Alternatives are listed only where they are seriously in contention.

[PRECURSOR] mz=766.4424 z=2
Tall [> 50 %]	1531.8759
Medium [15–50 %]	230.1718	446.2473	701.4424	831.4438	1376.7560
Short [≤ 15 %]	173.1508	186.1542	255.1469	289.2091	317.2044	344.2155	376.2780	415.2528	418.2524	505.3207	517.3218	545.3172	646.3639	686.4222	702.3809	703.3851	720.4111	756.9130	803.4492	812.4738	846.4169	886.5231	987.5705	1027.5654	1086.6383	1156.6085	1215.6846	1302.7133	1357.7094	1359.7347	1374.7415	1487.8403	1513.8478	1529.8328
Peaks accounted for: 376.2780 y1 | 505.3207 y2 | 701.4424 y4 | 415.2528 y5(2+) | 886.5231 y6 | 987.5705 y7 | 1086.6383 y8 | 1215.6846 y9 | 317.2044 b1 | 446.2473 b2 | 545.3172 b3 | 646.3639 b4 | 703.3851 b5 | 831.4438 b6 | 1027.5654 b8 | 1156.6085 b9 | 812.4738 y5-17 | 289.2091 a1 | 418.2524 a2 | 517.3218 a3 | 803.4492 a6 | 1531.8759 precursor | 230.1718 tag ion
First choice: [TMT6plex]-SEVTGQPVEK[TMT6plex]
Reliability: 99%
Elemental formula: C61[13C]8H116N14[15N]2O22 | Precursor mass error: +2.8 ppm | Share of listed intensity explained: 80% | Bond coverage: 8 of 9 | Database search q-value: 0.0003 | Source protein: ATP-dependent Clp protease proteolytic subunit (clpP, Q0KBK4) | Location: 177-186 | Species: Cupriavidus necator | Measured neutral mass: 1530.870 Da | Specificity: one end was not made by the enzyme | Order taken from the database: P7-V8

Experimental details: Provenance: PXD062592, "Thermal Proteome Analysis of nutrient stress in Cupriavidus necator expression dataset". Origin (species): Cupriavidus necator H16. Digestion: trypsin. Acquisition was done on Q Exactive. The peak lists were processed by MaxQuant, which moves fragments of known charge to their 1+ m/z.